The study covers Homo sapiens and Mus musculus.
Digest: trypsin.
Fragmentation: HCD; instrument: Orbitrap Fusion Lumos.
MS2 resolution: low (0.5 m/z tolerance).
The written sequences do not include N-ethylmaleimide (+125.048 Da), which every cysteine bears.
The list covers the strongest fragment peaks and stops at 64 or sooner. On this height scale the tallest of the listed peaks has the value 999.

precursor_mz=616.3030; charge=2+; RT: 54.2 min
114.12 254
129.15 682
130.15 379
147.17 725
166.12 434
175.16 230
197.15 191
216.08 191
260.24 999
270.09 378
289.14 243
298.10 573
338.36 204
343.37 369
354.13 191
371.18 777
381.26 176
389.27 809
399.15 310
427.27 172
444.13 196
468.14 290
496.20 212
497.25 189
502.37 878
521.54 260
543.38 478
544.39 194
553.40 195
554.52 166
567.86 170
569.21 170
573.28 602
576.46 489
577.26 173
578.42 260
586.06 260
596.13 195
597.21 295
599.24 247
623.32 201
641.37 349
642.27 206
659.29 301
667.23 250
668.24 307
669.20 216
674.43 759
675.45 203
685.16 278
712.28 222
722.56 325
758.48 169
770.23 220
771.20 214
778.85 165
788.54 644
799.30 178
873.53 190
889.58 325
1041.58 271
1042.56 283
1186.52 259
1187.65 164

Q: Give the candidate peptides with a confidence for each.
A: CNTNTAIELK [99%]

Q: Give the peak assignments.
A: y1-H2O 129.15 | y1 147.17 | y2 260.24 | y3 389.27 | b3-NH3 427.27 | b3 444.13 | y4 502.37 | y5 573.28 | b5 659.29 | y6 674.43 | y6 isotope 675.45 | b6-H2O 712.28 | y7 788.54 | y8 889.58

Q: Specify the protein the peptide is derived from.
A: Histone acetyltransferase type B catalytic subunit (HAT1, O14929, Homo sapiens), residues 27 to 36 (other genes whose proteins hold it: 1).

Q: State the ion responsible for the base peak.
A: The annotation at m/z 260.24 is y2, which stands for the last 2 residues (LK), charge 1+.

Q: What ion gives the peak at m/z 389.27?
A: At m/z 389.27 the ion is y3, which denotes the last 3 residues (ELK), charge 1+.